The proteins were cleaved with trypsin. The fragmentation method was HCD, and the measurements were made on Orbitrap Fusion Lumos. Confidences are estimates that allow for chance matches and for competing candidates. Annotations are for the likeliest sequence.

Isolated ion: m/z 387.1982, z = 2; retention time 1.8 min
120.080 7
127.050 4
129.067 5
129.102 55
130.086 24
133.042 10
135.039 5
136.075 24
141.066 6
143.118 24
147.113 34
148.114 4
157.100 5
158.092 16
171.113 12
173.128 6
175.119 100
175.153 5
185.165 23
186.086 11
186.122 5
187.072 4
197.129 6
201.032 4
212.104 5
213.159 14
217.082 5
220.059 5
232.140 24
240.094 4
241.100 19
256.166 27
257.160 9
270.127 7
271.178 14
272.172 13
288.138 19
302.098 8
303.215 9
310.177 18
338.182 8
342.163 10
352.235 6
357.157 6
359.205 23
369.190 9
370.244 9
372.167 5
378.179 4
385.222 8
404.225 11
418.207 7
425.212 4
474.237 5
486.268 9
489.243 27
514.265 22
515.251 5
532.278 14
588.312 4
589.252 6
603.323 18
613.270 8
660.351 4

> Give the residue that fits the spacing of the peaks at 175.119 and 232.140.
The peaks are 57.021 apart, matching glycine (G) with residue mass 57.021.

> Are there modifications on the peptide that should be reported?
Nope.

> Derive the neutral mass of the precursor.
Neutral mass = 2 × (m/z − 1.00728) = 772.382 Da.

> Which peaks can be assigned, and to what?
158.092 is a3+, 175.119 is y1+, 186.086 is b3+, 232.140 is y2+, 338.182 is b5-H2O+, 418.207 is y4+, 489.243 is y5+, 588.312 is y6+

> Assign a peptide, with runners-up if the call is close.
GGAVAADGR
Chance of being right: 95%
Competing matches: none close

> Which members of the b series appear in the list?
b3.

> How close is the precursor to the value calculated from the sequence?
The calculated value is m/z 387.1987, and the resulting error is -1.2 ppm.

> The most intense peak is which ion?
You are looking at y1+ at m/z 175.119, which corresponds to the last residue (R), charge 1+.